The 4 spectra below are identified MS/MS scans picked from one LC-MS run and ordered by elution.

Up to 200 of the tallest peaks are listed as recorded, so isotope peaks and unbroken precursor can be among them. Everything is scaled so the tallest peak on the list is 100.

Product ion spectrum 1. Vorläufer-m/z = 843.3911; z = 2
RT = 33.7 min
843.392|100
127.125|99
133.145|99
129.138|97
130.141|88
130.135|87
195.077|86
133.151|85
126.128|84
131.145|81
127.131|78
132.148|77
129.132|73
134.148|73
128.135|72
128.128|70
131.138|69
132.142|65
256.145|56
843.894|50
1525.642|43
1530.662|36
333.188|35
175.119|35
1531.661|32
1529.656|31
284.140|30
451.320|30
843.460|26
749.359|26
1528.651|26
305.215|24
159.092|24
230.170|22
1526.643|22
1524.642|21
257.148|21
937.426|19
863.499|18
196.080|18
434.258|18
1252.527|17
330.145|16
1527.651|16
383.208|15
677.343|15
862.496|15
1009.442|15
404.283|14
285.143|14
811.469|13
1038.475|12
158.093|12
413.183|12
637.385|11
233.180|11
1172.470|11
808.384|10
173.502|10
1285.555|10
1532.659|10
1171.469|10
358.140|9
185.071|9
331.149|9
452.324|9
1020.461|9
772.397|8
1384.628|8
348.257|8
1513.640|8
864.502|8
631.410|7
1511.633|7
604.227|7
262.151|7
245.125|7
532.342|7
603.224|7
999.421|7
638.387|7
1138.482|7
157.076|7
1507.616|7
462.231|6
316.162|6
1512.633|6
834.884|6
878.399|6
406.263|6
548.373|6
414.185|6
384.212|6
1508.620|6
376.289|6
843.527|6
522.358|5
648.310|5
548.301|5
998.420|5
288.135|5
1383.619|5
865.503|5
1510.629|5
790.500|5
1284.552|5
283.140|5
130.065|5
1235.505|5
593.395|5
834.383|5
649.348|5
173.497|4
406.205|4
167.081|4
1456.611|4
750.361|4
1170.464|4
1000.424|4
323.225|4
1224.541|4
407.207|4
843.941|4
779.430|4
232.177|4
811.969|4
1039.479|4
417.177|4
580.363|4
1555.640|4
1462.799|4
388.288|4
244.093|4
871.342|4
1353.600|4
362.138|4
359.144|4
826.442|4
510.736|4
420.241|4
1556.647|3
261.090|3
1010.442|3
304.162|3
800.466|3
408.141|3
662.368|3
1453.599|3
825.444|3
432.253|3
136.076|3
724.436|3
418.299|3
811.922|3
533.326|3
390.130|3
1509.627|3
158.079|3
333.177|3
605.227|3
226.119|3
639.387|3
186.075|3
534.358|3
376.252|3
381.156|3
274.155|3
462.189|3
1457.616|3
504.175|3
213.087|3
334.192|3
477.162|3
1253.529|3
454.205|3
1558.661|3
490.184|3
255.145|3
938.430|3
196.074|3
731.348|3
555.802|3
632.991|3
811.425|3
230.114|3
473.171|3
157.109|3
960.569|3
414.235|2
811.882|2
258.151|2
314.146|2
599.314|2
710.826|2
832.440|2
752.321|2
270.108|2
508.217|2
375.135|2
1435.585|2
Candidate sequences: {"[TMTpro]-ENEMETWEASR": 0.99}
Mods: a TMTpro tag on the N-terminus; Calculated mass: 1684.7687 Da; Precursor mass error: -0.6 ppm; Residues the ladder does not order: none
Interpreted peaks: 175.119: y1 +R, 262.151: y2 +S, 333.188: y3 +A, 462.231: y4 +E, 648.310: y5 +W, 749.359: y6 +T, 878.399: y7 +E, 1009.442: y8 +M, 1138.482: y9 +E, 1252.527: y10 +N, 434.258: b1 +[TMTpro]-E, 548.301: b2 +N, 677.343: b3 +E, 808.384: b4 +M, 937.426: b5 +E, 1038.475: b6 +T, 1353.600: b8 +WE, 157.109: y1-H2O, 158.093: y1-NH3, 245.125: y2-NH3, 316.162: y3-NH3, 731.348: y6-H2O, 1235.505: y10-NH3, 1020.461: b6-H2O, 406.263: a1, 649.348: a3, 834.383: prec-H2O++, 834.884: prec-NH3++, 843.392: prec++, 362.138: int. MET, 375.135: int. NEM, 417.177: int. ETW, 504.175: int. NEME, 159.092: immonium W, 305.215: intact tag, 126.128: reporter ion, 127.125: reporter ion, 127.131: reporter ion, 128.128: reporter ion, 128.135: reporter ion, 129.132: reporter ion, 129.138: reporter ion, 130.135: reporter ion, 130.141: reporter ion, 131.138: reporter ion, 131.145: reporter ion, 132.142: reporter ion, 132.148: reporter ion, 133.145: reporter ion, 133.151: reporter ion, 134.148: reporter ion, 334.192: y3 13C, 750.361: y6 13C, 843.894: prec++ 13C, 938.430: b5 13C, 1010.442: y8 13C, 1039.479: b6 13C, 1253.529: y10 13C

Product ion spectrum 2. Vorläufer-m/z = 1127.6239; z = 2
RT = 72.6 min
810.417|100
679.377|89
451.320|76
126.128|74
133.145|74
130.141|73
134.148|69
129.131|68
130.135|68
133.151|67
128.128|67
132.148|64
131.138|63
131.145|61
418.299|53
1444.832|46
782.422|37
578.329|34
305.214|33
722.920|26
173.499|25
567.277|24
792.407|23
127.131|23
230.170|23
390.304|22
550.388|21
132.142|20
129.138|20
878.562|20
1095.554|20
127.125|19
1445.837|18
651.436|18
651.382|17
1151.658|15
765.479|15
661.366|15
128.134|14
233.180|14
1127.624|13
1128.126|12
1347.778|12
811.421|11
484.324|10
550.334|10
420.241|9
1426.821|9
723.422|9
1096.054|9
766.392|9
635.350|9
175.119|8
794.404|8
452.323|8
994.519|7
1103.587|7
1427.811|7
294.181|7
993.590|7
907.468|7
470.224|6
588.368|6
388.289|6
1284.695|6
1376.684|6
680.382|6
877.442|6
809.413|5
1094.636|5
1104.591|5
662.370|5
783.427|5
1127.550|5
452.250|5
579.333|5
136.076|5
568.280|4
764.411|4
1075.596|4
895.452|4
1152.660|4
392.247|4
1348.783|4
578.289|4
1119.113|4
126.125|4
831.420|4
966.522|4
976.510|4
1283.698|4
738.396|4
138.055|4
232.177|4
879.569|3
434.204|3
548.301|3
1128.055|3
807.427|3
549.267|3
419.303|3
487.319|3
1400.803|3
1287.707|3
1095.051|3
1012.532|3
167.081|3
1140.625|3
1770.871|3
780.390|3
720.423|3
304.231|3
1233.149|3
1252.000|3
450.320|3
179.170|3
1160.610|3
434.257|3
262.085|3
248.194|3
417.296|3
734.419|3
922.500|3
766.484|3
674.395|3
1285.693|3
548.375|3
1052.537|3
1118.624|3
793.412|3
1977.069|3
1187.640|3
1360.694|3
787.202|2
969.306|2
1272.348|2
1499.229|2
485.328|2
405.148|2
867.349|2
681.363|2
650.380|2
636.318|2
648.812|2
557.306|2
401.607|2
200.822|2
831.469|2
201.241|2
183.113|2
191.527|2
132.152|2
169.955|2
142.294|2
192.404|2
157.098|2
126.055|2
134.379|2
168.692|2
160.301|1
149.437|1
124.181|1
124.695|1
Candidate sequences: {"[TMTpro]-LC[Carbamidomethyl]TMPPVGTDLNTVK[TMTpro]": 0.99}
Mods: a TMTpro tag on the N-terminus, carbamidomethylation on C2 and a TMTpro tag on K15; Calculated mass: 2253.2358 Da; Precursor mass error: -1.1 ppm; Residues the ladder does not order: P6-V7
Interpreted peaks: 451.320: y1 +K[TMTpro], 550.388: y2 +V, 651.436: y3 +T, 765.479: y4 +N, 878.562: y5 +L, 993.590: y6 +D, 1094.636: y7 +T, 1151.658: y8 +G, 1347.778: y10 +PV, 674.395: y10++, 1444.832: y11 +P, 722.920: y11++, 418.299: b1 +[TMTpro]-L, 578.329: b2 +C[Carbamidomethyl], 679.377: b3 +T, 810.417: b4 +M, 907.468: b5 +P, 1103.587: b7 +PV, 1160.610: b8 +G, 1376.684: b10 +TD, 1426.821: y11-H2O, 661.366: b3-H2O, 792.407: b4-H2O, 390.304: a1, 550.334: a2, 651.382: a3, 782.422: a4, 1075.596: a7, 1118.624: prec-H2O++, 1127.624: prec++, 157.098: int. VG, 262.085: int. C[Carbamidomethyl]T, 294.181: int. PPV, 452.250: int. PPVGT, 470.224: int. PVGTD, 567.277: int. PPVGTD, 305.214: intact tag, 126.125: reporter ion, 126.128: reporter ion, 127.125: reporter ion, 127.131: reporter ion, 128.128: reporter ion, 128.134: reporter ion, 129.131: reporter ion, 129.138: reporter ion, 130.135: reporter ion, 130.141: reporter ion, 131.138: reporter ion, 131.145: reporter ion, 132.142: reporter ion, 132.148: reporter ion, 132.152: reporter ion, 133.145: reporter ion, 133.151: reporter ion, 134.148: reporter ion, 419.303: b1 13C, 452.323: y1 13C, 568.280: int. PPVGTD 13C, 579.333: b2 13C, 662.370: b3-H2O 13C, 680.382: b3 13C, 723.422: y11++ 13C, 766.484: y4 13C, 783.427: a4 13C, 793.412: b4-H2O 13C, 811.421: b4 13C, 879.569: y5 13C, 1104.591: b7 13C, 1128.126: prec++ 13C, 1152.660: y8 13C, 1348.783: y10 13C, 1445.837: y11 13C

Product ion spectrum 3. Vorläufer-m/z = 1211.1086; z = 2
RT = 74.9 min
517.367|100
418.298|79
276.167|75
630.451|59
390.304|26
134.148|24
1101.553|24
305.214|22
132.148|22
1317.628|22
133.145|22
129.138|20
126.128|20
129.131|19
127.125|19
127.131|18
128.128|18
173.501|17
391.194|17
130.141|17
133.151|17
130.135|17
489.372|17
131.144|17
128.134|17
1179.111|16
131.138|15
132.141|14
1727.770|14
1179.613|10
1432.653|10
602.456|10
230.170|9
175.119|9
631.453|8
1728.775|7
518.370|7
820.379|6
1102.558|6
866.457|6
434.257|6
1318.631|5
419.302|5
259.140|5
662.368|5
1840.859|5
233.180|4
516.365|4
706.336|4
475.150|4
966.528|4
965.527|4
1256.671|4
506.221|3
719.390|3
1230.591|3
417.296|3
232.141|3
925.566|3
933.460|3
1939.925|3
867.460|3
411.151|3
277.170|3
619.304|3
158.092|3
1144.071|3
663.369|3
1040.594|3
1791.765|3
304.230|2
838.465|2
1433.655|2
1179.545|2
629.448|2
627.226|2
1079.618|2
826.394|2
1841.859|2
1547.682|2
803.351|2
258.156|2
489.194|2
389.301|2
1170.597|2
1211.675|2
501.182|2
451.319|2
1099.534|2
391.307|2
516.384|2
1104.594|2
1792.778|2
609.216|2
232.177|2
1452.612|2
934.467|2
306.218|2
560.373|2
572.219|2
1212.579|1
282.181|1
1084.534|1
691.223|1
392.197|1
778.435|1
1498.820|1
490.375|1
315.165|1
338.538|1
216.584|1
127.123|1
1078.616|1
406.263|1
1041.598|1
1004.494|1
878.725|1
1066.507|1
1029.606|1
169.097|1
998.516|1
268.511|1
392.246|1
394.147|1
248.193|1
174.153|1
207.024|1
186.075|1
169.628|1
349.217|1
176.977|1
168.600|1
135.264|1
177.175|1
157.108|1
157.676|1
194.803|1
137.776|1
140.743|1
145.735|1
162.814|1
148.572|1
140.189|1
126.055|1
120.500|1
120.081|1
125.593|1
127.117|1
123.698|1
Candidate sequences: {"[TMTpro]-LVLPM[Oxidation]DDSEPALNSLDDTR": 0.99}
Mods: a TMTpro tag on the N-terminus and oxidation on M5; Calculated mass: 2420.2066 Da; Precursor mass error: -1.6 ppm; Residues the ladder does not order: P4-M5
Interpreted peaks: 175.119: y1 +R, 276.167: y2 +T, 391.194: y3 +D, 506.221: y4 +D, 619.304: y5 +L, 706.336: y6 +S, 820.379: y7 +N, 933.460: y8 +L, 1004.494: y9 +A, 1101.553: y10 +P, 1230.591: y11 +E, 1317.628: y12 +S, 1432.653: y13 +D, 1547.682: y14 +D, 1791.765: y16 +PM[Oxidation], 418.298: b1 +[TMTpro]-L, 517.367: b2 +V, 630.451: b3 +L, 1104.594: b7, 157.108: y1-H2O, 158.092: y1-NH3, 258.156: y2-H2O, 259.140: y2-NH3, 489.194: y4-NH3, 803.351: y7-NH3, 1084.534: y10-NH3, 1727.770: y16-CH4SO, 1840.859: y17-CH4SO, 1939.925: y18-CH4SO, 925.566: b6-CH4SO, 1040.594: b7-CH4SO, 1256.671: b9-CH4SO, 390.304: a1, 489.372: a2, 602.456: a3, 1179.111: prec-CH4SO++, 169.097: int. PA, 282.181: int. PAL, 315.165: int. LNS, 475.150: int. PM[Oxidation]DD, 691.223: int. PM[Oxidation]DDSE, 305.214: intact tag, 126.128: reporter ion, 127.123: reporter ion, 127.125: reporter ion, 127.131: reporter ion, 128.128: reporter ion, 128.134: reporter ion, 129.131: reporter ion, 129.138: reporter ion, 130.135: reporter ion, 130.141: reporter ion, 131.138: reporter ion, 131.144: reporter ion, 132.141: reporter ion, 132.148: reporter ion, 133.145: reporter ion, 133.151: reporter ion, 134.148: reporter ion, 277.170: y2 13C, 306.218: intact tag 13C, 391.307: a1 13C, 392.197: y3 13C, 419.302: b1 13C, 490.375: a2 13C, 518.370: b2 13C, 631.453: b3 13C, 934.467: y8 13C, 1041.598: b7-CH4SO 13C, 1102.558: y10 13C, 1179.613: prec-CH4SO++ 13C, 1318.631: y12 13C, 1433.655: y13 13C, 1728.775: y16-CH4SO 13C, 1792.778: y16 13C, 1841.859: y17-CH4SO 13C

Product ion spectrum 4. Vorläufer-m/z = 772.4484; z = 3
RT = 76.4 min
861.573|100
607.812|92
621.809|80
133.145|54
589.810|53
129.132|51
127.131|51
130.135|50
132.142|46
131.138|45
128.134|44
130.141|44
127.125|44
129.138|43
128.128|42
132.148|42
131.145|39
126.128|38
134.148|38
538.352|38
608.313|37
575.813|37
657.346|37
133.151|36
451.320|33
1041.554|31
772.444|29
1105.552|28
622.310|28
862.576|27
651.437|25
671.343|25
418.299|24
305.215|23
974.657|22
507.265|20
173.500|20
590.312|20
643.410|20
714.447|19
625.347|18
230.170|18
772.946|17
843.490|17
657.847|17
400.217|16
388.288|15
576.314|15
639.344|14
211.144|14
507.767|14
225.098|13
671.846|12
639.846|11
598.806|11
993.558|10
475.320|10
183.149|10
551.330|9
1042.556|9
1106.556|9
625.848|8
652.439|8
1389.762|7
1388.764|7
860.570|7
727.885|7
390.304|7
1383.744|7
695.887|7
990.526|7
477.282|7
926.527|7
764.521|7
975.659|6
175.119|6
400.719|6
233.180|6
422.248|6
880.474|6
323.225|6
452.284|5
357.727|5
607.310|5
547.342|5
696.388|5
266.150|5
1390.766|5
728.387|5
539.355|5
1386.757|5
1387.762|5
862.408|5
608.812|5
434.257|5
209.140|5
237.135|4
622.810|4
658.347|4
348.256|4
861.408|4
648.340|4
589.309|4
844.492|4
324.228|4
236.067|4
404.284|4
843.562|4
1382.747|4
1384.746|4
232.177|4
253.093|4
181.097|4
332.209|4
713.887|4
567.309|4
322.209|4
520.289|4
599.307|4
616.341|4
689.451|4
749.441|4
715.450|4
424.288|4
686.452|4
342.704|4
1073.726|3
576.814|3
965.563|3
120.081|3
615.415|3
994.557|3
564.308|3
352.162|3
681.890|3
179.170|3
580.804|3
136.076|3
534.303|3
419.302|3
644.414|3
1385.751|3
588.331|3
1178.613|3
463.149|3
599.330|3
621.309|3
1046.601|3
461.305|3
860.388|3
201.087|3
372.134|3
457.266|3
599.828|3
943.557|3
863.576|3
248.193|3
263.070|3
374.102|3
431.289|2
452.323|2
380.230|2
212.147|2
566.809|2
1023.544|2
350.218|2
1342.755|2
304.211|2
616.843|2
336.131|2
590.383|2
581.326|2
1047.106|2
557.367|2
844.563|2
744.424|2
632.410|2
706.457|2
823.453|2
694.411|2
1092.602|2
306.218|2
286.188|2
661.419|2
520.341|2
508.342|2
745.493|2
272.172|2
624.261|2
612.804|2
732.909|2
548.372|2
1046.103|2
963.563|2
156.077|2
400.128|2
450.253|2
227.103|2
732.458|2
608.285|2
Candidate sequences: {"[TMTpro]-LGPAAEM[Oxidation]DHVIPLLSK[TMTpro]": 0.99}
Mods: a TMTpro tag on the N-terminus, oxidation on M7 and a TMTpro tag on K16; Calculated mass: 2314.3216 Da; Precursor mass error: +0.8 ppm; Residues the ladder does not order: P3-A4
Interpreted peaks: 451.320: y1 +K[TMTpro], 538.352: y2 +S, 651.437: y3 +L, 764.521: y4 +L, 861.573: y5 +P, 431.289: y5++, 974.657: y6 +I, 1073.726: y7 +V, 418.299: b1 +[TMTpro]-L, 475.320: b2 +G, 643.410: b4 +PA, 714.447: b5 +A, 843.490: b6 +E, 990.526: b7 +M[Oxidation], 1105.552: b8 +D, 621.809: b9++ +H, 671.343: b10++ +V, 727.885: b11++ +I, 520.341: y2-H2O, 843.562: y5-H2O, 926.527: b7-CH4SO, 1041.554: b8-CH4SO, 1178.613: b9-CH4SO, 612.804: b9-H2O++, 1390.766: b11-CH4SO, 390.304: a1, 615.415: a4, 686.452: a5, 772.444: prec+++, 324.228: int. IPL, 350.218: int. HVI, 352.162: int. DHV, 400.128: int. M[Oxidation]DH, 463.149: int. AEM[Oxidation]D, 305.215: intact tag, 126.128: reporter ion, 127.125: reporter ion, 127.131: reporter ion, 128.128: reporter ion, 128.134: reporter ion, 129.132: reporter ion, 129.138: reporter ion, 130.135: reporter ion, 130.141: reporter ion, 131.138: reporter ion, 131.145: reporter ion, 132.142: reporter ion, 132.148: reporter ion, 133.145: reporter ion, 133.151: reporter ion, 134.148: reporter ion, 306.218: intact tag 13C, 419.302: b1 13C, 452.323: y1 13C, 539.355: y2 13C, 622.310: b9++ 13C, 622.810: b9++ 13C2, 644.414: b4 13C, 652.439: y3 13C, 671.846: b10++ 13C, 715.450: b5 13C, 728.387: b11++ 13C, 844.492: b6 13C, 844.563: y5-H2O 13C, 862.576: y5 13C, 863.576: y5 13C2, 975.659: y6 13C, 1042.556: b8-CH4SO 13C, 1106.556: b8 13C

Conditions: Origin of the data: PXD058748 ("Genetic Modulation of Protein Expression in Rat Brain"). The specimen is from Rattus norvegicus. Experimental condition: material: whole brain. The enzyme used for digestion was trypsin. Setup: Orbitrap Fusion, HCD.